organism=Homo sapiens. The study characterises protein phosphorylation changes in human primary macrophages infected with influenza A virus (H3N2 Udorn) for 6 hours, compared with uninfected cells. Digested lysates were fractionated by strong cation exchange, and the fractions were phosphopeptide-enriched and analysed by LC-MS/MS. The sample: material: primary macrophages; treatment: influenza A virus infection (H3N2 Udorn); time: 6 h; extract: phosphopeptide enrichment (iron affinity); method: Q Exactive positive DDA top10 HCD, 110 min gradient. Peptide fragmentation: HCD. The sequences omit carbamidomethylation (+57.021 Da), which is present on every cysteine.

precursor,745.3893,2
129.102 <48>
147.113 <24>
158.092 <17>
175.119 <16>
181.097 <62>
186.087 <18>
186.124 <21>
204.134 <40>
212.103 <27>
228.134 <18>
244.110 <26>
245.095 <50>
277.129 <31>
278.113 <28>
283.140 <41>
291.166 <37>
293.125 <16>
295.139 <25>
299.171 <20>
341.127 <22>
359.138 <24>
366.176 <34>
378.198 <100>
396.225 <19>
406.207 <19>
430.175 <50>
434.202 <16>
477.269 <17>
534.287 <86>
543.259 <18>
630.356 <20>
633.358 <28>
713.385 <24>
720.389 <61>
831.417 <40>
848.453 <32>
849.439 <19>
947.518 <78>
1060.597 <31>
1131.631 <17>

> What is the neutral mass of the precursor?
The calculation (m/z − 1.00728) × 2 returns 1488.764 Da.

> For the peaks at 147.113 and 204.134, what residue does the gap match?
Subtraction gives 57.021, which matches the residue mass of glycine (G) (57.021).

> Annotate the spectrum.
  147.113 y1
  204.134 y2
  291.166 y3
  378.198 y4
  477.269 y5
  534.287 y6
  633.358 y7
  720.389 y8
  848.453 y9
  947.518 y10
  1060.597 y11
  1131.631 y12
  245.095 b2
  359.138 b3
  430.175 b4
  543.259 b5
  129.102 y1-H2O
  186.124 y2-H2O
  831.417 y9-NH3
  181.097 b2-CH4SO
  295.139 b3-CH4SO
  341.127 b3-H2O
  366.176 b4-CH4SO
  713.385 p-CH4SO++
  158.092 internal-NA-CO
  186.087 internal-NA
  212.103 internal-PN
  228.134 internal-VQ
  283.140 internal-PNA
  299.171 internal-NAI
  396.225 internal-PNAI

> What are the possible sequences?
M[+15.9949]PNAIVQSVGVSSGK
ID confidence: very strong

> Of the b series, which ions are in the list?
b2, b3, b4 and b5.